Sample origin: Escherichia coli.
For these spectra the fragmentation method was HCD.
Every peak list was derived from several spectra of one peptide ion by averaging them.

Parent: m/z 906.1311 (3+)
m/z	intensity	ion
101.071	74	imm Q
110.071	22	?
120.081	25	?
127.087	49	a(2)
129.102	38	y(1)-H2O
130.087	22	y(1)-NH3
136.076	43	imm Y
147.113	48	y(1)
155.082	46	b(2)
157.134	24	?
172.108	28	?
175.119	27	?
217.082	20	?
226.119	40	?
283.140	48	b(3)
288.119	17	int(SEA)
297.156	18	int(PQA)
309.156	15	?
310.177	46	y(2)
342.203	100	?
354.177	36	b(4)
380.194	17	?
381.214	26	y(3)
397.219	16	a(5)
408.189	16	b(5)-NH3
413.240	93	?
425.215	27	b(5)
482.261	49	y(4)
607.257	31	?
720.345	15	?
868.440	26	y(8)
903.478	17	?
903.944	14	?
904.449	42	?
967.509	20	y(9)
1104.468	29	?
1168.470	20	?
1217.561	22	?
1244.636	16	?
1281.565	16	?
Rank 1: GPQAALAQISGLDANNEVVSEAVTAYK (prob. 0.90)
Formula: C117H190N32O42; Calculated monoisotopic mass: 2715.3715 Da; Share of listed intensity explained: 51%; Residues whose order the peaks leave open: G1-P2, L6-V18, S20-V23